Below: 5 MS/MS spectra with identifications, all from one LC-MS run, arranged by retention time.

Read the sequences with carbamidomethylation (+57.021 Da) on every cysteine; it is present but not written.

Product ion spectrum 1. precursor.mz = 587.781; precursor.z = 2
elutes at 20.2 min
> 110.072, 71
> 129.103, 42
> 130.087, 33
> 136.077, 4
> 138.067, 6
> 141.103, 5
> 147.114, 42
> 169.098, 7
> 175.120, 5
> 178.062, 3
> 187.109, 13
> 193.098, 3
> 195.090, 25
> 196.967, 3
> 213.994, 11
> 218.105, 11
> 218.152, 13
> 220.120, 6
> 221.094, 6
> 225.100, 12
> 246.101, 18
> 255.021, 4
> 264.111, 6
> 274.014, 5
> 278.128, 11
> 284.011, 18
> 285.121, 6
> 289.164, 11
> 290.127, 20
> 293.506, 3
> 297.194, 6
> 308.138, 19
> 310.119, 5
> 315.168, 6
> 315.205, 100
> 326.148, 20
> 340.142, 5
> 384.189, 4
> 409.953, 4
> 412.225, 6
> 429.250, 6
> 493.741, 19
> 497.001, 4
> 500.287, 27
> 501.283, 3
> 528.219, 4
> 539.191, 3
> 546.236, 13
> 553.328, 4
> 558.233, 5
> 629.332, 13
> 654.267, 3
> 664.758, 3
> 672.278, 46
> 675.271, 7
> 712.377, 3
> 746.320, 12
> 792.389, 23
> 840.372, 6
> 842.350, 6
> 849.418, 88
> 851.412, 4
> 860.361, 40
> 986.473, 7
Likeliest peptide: TSHGYEANPAK (99%)
Modified residues: none
Chemical formula: C50H75N15O18
Protein match: Serine-rich coiled-coil domain-containing protein 1 (CCSER1, Q9C0I3)
Precursor neutral mass: 1173.547 Da
Order not fixed by the main ion series: T1-S2
Interpreted peaks:
> 110.072, 71 H immonium
> 129.103, 42 y1-H2O
> 130.087, 33 y1-NH3
> 136.077, 4 Y immonium
> 138.067, 6 none
> 141.103, 5 int. PA-CO
> 147.114, 42 y1
> 169.098, 7 int. PA
> 175.120, 5 none
> 178.062, 3 none
> 187.109, 13 none
> 193.098, 3 int. GY-CO
> 195.090, 25 int. HG
> 196.967, 3 none
> 213.994, 11 none
> 218.105, 11 none
> 218.152, 13 y2
> 220.120, 6 none
> 221.094, 6 int. GY
> 225.100, 12 int. SH
> 246.101, 18 none
> 255.021, 4 none
> 264.111, 6 none
> 274.014, 5 none
> 278.128, 11 none
> 284.011, 18 none
> 285.121, 6 none
> 289.164, 11 none
> 290.127, 20 none
> 293.506, 3 none
> 297.194, 6 y3-H2O
> 308.138, 19 b3-H2O
> 310.119, 5 none
> 315.168, 6 y6++
> 315.205, 100 y3
> 326.148, 20 b3
> 340.142, 5 none
> 384.189, 4 none
> 409.953, 4 none
> 412.225, 6 y4-NH3
> 429.250, 6 y4
> 493.741, 19 y9++
> 497.001, 4 none
> 500.287, 27 y5
> 501.283, 3 none
> 528.219, 4 b5-H2O
> 539.191, 3 none
> 546.236, 13 b5
> 553.328, 4 none
> 558.233, 5 none
> 629.332, 13 y6
> 654.267, 3 none
> 664.758, 3 none
> 672.278, 46 none
> 675.271, 7 b6
> 712.377, 3 none
> 746.320, 12 b7
> 792.389, 23 y7
> 840.372, 6 none
> 842.350, 6 b8-H2O
> 849.418, 88 y8
> 851.412, 4 none
> 860.361, 40 b8
> 986.473, 7 y9

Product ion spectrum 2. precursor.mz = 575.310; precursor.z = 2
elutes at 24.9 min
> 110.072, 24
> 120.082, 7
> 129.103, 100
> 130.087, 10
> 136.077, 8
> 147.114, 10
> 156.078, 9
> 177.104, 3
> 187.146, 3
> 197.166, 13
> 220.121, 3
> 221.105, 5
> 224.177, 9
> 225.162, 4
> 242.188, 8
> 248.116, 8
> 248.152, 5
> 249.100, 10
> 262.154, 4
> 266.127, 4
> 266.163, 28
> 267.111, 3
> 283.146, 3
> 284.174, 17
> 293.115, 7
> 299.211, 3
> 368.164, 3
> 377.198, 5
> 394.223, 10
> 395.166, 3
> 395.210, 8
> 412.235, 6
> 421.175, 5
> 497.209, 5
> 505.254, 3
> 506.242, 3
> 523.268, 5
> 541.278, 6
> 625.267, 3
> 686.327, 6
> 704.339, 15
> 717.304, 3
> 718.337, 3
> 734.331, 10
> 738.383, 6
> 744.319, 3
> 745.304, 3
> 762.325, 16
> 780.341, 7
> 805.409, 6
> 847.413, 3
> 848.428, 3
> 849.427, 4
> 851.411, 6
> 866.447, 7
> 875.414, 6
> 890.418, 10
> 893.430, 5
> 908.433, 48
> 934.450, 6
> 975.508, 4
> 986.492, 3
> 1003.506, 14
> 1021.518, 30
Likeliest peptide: KLGFYEQHK (99%)
Modified residues: none
Chemical formula: C54H80N14O14
Protein match: Serine-rich coiled-coil domain-containing protein 1 (CCSER1, Q9C0I3)
Precursor neutral mass: 1148.605 Da
Order not fixed by the main ion series: none
Interpreted peaks:
> 110.072, 24 H immonium
> 120.082, 7 F immonium
> 129.103, 100 y1-H2O
> 130.087, 10 y1-NH3
> 136.077, 8 Y immonium
> 147.114, 10 y1
> 156.078, 9 none
> 177.104, 3 none
> 187.146, 3 none
> 197.166, 13 none
> 220.121, 3 none
> 221.105, 5 none
> 224.177, 9 b2-H2O
> 225.162, 4 b2-NH3
> 242.188, 8 b2
> 248.116, 8 none
> 248.152, 5 none
> 249.100, 10 none
> 262.154, 4 none
> 266.127, 4 int. QH
> 266.163, 28 y2-H2O
> 267.111, 3 none
> 283.146, 3 none
> 284.174, 17 y2
> 293.115, 7 int. YE
> 299.211, 3 b3
> 368.164, 3 int. GFY
> 377.198, 5 none
> 394.223, 10 y3-H2O
> 395.166, 3 none
> 395.210, 8 y3-NH3
> 412.235, 6 y3
> 421.175, 5 int. YEQ
> 497.209, 5 int. GFYE
> 505.254, 3 none
> 506.242, 3 none
> 523.268, 5 y4-H2O
> 541.278, 6 y4
> 625.267, 3 none
> 686.327, 6 y5-H2O
> 704.339, 15 y5
> 717.304, 3 none
> 718.337, 3 none
> 734.331, 10 none
> 738.383, 6 b6
> 744.319, 3 none
> 745.304, 3 none
> 762.325, 16 none
> 780.341, 7 none
> 805.409, 6 none
> 847.413, 3 none
> 848.428, 3 none
> 849.427, 4 b7-NH3
> 851.411, 6 y6
> 866.447, 7 b7
> 875.414, 6 none
> 890.418, 10 y7-H2O
> 893.430, 5 none
> 908.433, 48 y7
> 934.450, 6 none
> 975.508, 4 a8
> 986.492, 3 none
> 1003.506, 14 b8
> 1021.518, 30 y8

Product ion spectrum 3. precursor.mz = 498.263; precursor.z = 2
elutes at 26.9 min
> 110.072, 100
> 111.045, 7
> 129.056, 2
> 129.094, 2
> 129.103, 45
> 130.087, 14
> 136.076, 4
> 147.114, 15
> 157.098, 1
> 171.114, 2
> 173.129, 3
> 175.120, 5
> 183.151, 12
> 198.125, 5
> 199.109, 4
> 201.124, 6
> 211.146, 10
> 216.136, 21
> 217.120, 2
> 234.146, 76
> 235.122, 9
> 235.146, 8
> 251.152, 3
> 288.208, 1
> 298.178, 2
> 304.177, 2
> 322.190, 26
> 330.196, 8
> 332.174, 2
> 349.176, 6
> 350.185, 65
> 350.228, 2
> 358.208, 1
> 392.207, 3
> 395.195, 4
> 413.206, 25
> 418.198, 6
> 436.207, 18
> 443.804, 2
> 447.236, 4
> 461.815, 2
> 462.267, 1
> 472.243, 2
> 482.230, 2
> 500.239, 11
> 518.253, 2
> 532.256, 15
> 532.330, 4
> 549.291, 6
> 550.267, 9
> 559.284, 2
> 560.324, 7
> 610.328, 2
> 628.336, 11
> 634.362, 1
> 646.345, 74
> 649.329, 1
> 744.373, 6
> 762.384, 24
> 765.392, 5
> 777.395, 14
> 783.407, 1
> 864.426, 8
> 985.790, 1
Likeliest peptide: (+42.01)-GIHPISDSK (99%)
Modified residues: acetylation on the N-terminus
Chemical formula: C43H70N12O15
Protein match: Serine-rich coiled-coil domain-containing protein 1 (CCSER1, Q9C0I3)
Precursor neutral mass: 994.511 Da
Order not fixed by the main ion series: G1-I2
Interpreted peaks:
> 110.072, 100 H immonium
> 111.045, 7 none
> 129.056, 2 none
> 129.094, 2 none
> 129.103, 45 y1-H2O
> 130.087, 14 y1-NH3
> 136.076, 4 none
> 147.114, 15 y1
> 157.098, 1 none
> 171.114, 2 none
> 173.129, 3 int. IS-CO
> 175.120, 5 none
> 183.151, 12 int. PI-CO
> 198.125, 5 none
> 199.109, 4 none
> 201.124, 6 int. IS
> 211.146, 10 int. PI
> 216.136, 21 y2-H2O
> 217.120, 2 y2-NH3
> 234.146, 76 y2
> 235.122, 9 int. HP
> 235.146, 8 none
> 251.152, 3 int. IH
> 288.208, 1 none
> 298.178, 2 int. PIS
> 304.177, 2 none
> 322.190, 26 a3
> 330.196, 8 none
> 332.174, 2 b3-H2O
> 349.176, 6 y3
> 350.185, 65 b3
> 350.228, 2 none
> 358.208, 1 none
> 392.207, 3 y7++
> 395.195, 4 none
> 413.206, 25 int. PISD
> 418.198, 6 y4-H2O
> 436.207, 18 y4
> 443.804, 2 none
> 447.236, 4 b4
> 461.815, 2 none
> 462.267, 1 none
> 472.243, 2 none
> 482.230, 2 none
> 500.239, 11 int. PISDS
> 518.253, 2 none
> 532.256, 15 none
> 532.330, 4 a5
> 549.291, 6 y5
> 550.267, 9 none
> 559.284, 2 none
> 560.324, 7 b5
> 610.328, 2 none
> 628.336, 11 y6-H2O
> 634.362, 1 none
> 646.345, 74 y6
> 649.329, 1 none
> 744.373, 6 b7-H2O
> 762.384, 24 b7
> 765.392, 5 y7-H2O
> 777.395, 14 none
> 783.407, 1 y7
> 864.426, 8 none
> 985.790, 1 none

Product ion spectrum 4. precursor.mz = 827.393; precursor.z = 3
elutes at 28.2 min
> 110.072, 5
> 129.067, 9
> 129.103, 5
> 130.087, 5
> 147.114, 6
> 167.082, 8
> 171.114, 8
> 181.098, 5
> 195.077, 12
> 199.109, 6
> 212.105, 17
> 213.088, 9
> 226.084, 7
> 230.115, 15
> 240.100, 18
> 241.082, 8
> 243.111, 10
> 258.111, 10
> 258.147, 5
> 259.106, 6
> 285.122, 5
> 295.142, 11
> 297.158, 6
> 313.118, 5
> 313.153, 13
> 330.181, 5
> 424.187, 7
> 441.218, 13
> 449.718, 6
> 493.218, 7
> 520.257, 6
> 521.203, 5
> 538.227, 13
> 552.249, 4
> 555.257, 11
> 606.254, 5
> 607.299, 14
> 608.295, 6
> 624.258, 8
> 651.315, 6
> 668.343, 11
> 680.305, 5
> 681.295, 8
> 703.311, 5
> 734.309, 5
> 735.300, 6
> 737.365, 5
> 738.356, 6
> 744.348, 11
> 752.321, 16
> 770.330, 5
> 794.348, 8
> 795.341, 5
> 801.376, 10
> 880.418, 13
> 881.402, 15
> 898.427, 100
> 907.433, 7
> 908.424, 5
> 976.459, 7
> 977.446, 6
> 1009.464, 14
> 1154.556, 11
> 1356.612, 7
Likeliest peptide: QEPTNQNLSISNGAQPGHSNMQK (90%)
Modified residues: none
Chemical formula: C100H162N34O38S
Protein match: Serine-rich coiled-coil domain-containing protein 1 (CCSER1, Q9C0I3)
Precursor neutral mass: 2479.157 Da
Order not fixed by the main ion series: Q1-E2, P3-N12, G13-Q15, N20-Q22
Interpreted peaks:
> 110.072, 5 H immonium
> 129.067, 9 int. GA
> 129.103, 5 y1-H2O
> 130.087, 5 y1-NH3
> 147.114, 6 y1
> 167.082, 8 none
> 171.114, 8 int. PT-CO
> 181.098, 5 int. PT-H2O
> 195.077, 12 none
> 199.109, 6 int. PT
> 212.105, 17 none
> 213.088, 9 none
> 226.084, 7 none
> 230.115, 15 a2
> 240.100, 18 b2-H2O
> 241.082, 8 b2-NH3
> 243.111, 10 int. NQ
> 258.111, 10 b2
> 258.147, 5 y2-NH3
> 259.106, 6 int. SNG
> 285.122, 5 none
> 295.142, 11 y5-H2O++
> 297.158, 6 int. AQP
> 313.118, 5 none
> 313.153, 13 int. PTN
> 330.181, 5 none
> 424.187, 7 none
> 441.218, 13 none
> 449.718, 6 y8++
> 493.218, 7 int. PGHSN
> 520.257, 6 y4
> 521.203, 5 none
> 538.227, 13 none
> 552.249, 4 b5-H2O
> 555.257, 11 int. PTNQN
> 606.254, 5 none
> 607.299, 14 y5
> 608.295, 6 none
> 624.258, 8 int. PGHSNM
> 651.315, 6 none
> 668.343, 11 int. PTNQNL
> 680.305, 5 b6-H2O
> 681.295, 8 b6-NH3
> 703.311, 5 none
> 734.309, 5 none
> 735.300, 6 none
> 737.365, 5 none
> 738.356, 6 none
> 744.348, 11 y6
> 752.321, 16 none
> 770.330, 5 none
> 794.348, 8 b7-H2O
> 795.341, 5 b7-NH3
> 801.376, 10 y7
> 880.418, 13 y8-H2O
> 881.402, 15 y8-NH3
> 898.427, 100 y8
> 907.433, 7 b8-H2O
> 908.424, 5 b8-NH3
> 976.459, 7 none
> 977.446, 6 none
> 1009.464, 14 y9-NH3
> 1154.556, 11 y11
> 1356.612, 7 none

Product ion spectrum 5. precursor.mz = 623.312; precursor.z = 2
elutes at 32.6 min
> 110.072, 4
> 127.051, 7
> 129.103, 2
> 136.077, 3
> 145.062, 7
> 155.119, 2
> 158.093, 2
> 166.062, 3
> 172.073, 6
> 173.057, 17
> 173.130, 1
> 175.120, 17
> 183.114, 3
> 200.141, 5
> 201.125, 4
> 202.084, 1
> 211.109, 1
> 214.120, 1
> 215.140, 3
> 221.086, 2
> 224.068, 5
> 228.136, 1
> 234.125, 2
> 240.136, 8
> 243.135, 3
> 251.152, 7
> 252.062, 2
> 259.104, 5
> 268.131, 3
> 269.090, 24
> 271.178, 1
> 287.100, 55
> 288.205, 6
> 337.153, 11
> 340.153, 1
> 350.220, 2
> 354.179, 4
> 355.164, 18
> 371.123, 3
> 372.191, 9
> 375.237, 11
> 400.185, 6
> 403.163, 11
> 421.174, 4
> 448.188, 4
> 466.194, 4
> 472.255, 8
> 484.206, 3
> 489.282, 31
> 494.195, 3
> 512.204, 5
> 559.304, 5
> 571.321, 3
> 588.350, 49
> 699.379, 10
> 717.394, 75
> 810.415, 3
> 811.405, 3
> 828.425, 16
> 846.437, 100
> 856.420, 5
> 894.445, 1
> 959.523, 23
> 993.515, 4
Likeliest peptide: DGNIEEVNSLR (99%)
Modified residues: none
Chemical formula: C50H84N16O21
Protein match: Serine-rich coiled-coil domain-containing protein 1 (CCSER1, Q9C0I3)
Precursor neutral mass: 1244.609 Da
Order not fixed by the main ion series: D1-G2
Interpreted peaks:
> 110.072, 4 none
> 127.051, 7 none
> 129.103, 2 none
> 136.077, 3 none
> 145.062, 7 a2
> 155.119, 2 none
> 158.093, 2 y1-NH3
> 166.062, 3 none
> 172.073, 6 int. GN
> 173.057, 17 b2
> 173.130, 1 int. SL-CO
> 175.120, 17 y1
> 183.114, 3 int. SL-H2O
> 200.141, 5 int. NI-CO
> 201.125, 4 int. SL
> 202.084, 1 int. NS
> 211.109, 1 none
> 214.120, 1 int. VN
> 215.140, 3 int. IE-CO
> 221.086, 2 none
> 224.068, 5 none
> 228.136, 1 int. NI
> 234.125, 2 none
> 240.136, 8 none
> 243.135, 3 int. IE
> 251.152, 7 none
> 252.062, 2 none
> 259.104, 5 a3
> 268.131, 3 none
> 269.090, 24 b3-H2O
> 271.178, 1 y2-NH3
> 287.100, 55 b3
> 288.205, 6 y2
> 337.153, 11 none
> 340.153, 1 none
> 350.220, 2 none
> 354.179, 4 none
> 355.164, 18 none
> 371.123, 3 none
> 372.191, 9 a4
> 375.237, 11 y3
> 400.185, 6 b4
> 403.163, 11 none
> 421.174, 4 none
> 448.188, 4 none
> 466.194, 4 none
> 472.255, 8 y4-NH3
> 484.206, 3 none
> 489.282, 31 y4
> 494.195, 3 none
> 512.204, 5 b5-NH3
> 559.304, 5 none
> 571.321, 3 y5-NH3
> 588.350, 49 y5
> 699.379, 10 y6-H2O
> 717.394, 75 y6
> 810.415, 3 none
> 811.405, 3 none
> 828.425, 16 y7-H2O
> 846.437, 100 y7
> 856.420, 5 none
> 894.445, 1 none
> 959.523, 23 y8
> 993.515, 4 none

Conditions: The material is from Homo sapiens. Protein digestion was performed with trypsin. Fragmentation | HCD.